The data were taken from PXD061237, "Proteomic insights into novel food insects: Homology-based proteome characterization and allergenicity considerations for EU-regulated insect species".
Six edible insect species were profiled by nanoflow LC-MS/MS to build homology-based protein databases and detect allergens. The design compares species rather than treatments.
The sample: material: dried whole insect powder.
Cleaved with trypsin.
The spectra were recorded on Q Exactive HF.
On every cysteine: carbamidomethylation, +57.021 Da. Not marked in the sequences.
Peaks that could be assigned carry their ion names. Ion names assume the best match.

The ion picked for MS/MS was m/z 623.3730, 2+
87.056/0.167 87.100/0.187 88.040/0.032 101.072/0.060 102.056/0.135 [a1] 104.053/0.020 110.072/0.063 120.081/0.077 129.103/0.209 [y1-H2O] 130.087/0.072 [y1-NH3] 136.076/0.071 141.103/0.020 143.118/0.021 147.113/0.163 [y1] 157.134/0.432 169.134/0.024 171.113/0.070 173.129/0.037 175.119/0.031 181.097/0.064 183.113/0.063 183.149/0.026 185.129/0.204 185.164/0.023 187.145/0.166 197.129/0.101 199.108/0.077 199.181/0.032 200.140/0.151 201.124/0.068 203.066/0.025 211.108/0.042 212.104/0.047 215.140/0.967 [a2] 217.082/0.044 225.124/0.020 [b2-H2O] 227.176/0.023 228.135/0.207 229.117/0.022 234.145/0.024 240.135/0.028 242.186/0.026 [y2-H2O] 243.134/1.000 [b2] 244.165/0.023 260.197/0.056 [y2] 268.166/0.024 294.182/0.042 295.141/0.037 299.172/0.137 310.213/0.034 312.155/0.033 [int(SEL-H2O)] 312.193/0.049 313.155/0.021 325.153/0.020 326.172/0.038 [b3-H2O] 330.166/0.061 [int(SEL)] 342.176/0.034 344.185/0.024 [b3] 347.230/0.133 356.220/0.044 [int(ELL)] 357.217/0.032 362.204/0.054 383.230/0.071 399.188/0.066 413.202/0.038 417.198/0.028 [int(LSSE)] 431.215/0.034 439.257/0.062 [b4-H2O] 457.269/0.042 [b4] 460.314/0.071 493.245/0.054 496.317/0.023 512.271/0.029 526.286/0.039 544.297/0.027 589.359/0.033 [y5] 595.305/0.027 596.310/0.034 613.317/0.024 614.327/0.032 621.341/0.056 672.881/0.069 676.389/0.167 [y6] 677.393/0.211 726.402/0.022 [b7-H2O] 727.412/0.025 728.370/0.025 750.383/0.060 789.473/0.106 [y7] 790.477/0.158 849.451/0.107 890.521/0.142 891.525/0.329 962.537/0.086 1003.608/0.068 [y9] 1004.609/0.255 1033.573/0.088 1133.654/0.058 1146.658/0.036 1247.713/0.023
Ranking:
#1 EITLLSSELLK: very high
Elemental formula: C56H100N12O19
Mass error: +7.0 ppm
Cleavages seen: 7 of 10
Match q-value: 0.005
Protein: FH2 domain-containing protein (HERILL_LOCUS3040, A0A7R8UFY2)
Location: 1619-1629
Precursor neutral mass: 1244.731 Da
Residues whose order the peaks leave open: E1-I2, S7-L9